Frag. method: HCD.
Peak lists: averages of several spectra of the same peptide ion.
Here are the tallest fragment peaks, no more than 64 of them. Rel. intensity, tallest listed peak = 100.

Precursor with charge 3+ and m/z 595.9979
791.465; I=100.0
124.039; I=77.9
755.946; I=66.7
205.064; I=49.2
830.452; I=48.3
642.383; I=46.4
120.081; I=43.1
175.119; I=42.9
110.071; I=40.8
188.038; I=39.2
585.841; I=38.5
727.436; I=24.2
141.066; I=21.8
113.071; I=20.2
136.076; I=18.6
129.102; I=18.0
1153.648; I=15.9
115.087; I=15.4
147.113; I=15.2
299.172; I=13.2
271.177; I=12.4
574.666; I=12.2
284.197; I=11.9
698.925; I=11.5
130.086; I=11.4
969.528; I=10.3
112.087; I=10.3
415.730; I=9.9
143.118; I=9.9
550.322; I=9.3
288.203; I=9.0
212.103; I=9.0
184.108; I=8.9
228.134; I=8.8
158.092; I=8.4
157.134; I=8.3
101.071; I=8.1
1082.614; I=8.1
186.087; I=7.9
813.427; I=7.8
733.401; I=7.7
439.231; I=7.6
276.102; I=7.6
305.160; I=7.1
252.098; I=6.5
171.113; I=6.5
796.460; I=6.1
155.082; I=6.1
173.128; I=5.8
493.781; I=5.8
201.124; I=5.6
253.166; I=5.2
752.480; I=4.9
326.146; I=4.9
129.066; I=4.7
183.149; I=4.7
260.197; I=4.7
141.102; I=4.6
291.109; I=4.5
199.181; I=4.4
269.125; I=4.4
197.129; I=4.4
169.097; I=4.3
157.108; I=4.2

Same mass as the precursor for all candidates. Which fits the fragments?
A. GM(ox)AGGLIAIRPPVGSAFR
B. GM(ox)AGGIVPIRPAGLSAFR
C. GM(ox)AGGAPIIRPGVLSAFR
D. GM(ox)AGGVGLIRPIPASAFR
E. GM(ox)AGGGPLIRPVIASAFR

(A)
b and y ions matched to peaks: 14 for A, 8 for B, 7 for C, 7 for D and 7 for E.

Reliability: 99%
Peaks accounted for:
int(AG-CO)	101.071
immonium R-NH3	112.087
immonium F	120.081
int(AG)	129.066
b2-CH4SO+	141.066
int(GL-CO)	143.118
y1-H2O+	157.108
y1-NH3+	158.092
int(GL)	171.113
y1+	175.119
int(AGG)	186.087
int(PV)	197.129
b2+	205.064
b3-CH4SO+	212.103
int(GGL)	228.134
b4-CH4SO+	269.125
b3+	276.102
int(GLI)	284.197
int(AGGL)	299.172
y2-NH3+	305.160
b5-CH4SO+	326.146
y8++	415.730
b6-CH4SO+	439.231
y9++	493.781
y10++	550.322
precursor-CH4SO+++	574.666
y11++	585.841
y12++	642.383
y13++	698.925
y14++	727.436
y7+	733.401
y15++	755.946
y16++	791.465
y8-NH3+	813.427
y8+	830.452
y9-NH3+	969.528
y10-NH3+	1082.614
y11-NH3+	1153.648